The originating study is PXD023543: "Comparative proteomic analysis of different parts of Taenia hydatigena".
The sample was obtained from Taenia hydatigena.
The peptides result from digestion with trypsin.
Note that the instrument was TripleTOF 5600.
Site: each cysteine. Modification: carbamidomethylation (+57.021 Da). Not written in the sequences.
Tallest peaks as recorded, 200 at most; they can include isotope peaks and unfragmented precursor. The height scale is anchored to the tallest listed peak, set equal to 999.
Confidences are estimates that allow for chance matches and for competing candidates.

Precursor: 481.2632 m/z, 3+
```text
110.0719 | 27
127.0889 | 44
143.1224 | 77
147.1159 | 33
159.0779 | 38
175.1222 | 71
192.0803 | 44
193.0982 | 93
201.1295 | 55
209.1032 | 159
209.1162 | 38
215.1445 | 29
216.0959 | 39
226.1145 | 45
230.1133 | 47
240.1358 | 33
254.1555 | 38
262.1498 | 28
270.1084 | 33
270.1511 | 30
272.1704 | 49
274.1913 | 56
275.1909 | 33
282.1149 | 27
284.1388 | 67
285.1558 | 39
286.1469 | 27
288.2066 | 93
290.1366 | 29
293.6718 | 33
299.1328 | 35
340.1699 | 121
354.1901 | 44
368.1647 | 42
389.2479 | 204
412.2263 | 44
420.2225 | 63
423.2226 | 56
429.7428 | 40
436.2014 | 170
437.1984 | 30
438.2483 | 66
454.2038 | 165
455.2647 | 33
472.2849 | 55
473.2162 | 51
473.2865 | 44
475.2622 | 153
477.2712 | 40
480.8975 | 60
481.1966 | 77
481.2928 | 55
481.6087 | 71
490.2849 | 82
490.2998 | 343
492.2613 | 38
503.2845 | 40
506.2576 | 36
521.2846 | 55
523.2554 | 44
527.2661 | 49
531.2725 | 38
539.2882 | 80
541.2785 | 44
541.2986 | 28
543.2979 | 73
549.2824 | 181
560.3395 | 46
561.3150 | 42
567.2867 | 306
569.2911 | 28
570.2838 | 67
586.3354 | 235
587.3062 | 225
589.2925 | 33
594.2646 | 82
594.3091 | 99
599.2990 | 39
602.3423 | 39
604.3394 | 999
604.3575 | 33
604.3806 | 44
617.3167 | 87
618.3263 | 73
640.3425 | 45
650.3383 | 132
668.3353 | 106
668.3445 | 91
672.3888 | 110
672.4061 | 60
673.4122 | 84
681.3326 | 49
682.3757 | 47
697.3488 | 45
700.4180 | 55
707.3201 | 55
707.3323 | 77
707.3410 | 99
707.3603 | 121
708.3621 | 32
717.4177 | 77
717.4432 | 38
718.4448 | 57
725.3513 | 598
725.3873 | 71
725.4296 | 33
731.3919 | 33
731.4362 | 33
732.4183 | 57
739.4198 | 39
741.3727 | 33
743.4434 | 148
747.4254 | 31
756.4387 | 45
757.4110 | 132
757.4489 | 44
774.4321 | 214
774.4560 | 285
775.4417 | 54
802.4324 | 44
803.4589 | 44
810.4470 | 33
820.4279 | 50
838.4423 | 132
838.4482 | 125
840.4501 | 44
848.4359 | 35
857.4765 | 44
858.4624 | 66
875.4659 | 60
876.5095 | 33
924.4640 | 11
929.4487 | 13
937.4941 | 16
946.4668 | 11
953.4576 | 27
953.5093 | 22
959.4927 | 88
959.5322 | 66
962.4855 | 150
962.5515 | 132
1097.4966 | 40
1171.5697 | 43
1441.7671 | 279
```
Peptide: AHSGTITGLNTTLR
Probability correct: 99%
Modifications: none; Formula: C60H104N20O21; Monoisotopic mass: 1440.7685 Da; Error: -0.5 ppm; Bonds covered: 10 of 13; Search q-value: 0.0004
Explained peaks: 604.3394 is y5 | 725.3513 is b8 | 490.2998 is y4 | 567.2867 is b6 | 774.4560 is y7 | 1441.7671 is parent | 586.3354 is y5-H2O | 587.3062 is y5-NH3 | 389.2479 is y3 | 549.2824 is b6-H2O | 436.2014 is b5-H2O | 454.2038 is b5 | 209.1032 is b2 | 475.2622 is parent-H2O^3 | 757.4110 is y7-NH3 | 650.3383 is b7-H2O | 838.4423 is b9 | 668.3353 is b7 | 707.3410 is b8-H2O | 288.2066 is y2 | 717.4177 is y6 | 175.1222 is y1 | 858.4624 is y8-NH3 | 438.2483 is y8^2 | 472.2849 is y4-H2O | 820.4279 is b9-H2O | 527.2661 is b11^2 | 640.3425 is a7 | 756.4387 is y7-H2O | 757.4489 is y7-H2O isotope | 857.4765 is y8-H2O | 429.7428 is y8-NH3^2 | 216.0959 is int(NT) | 285.1558 is int(GLN) | 159.0779 is int(GT) | 810.4470 is a9 | 293.6718 is y5-H2O^2 | 110.0719 is imm. H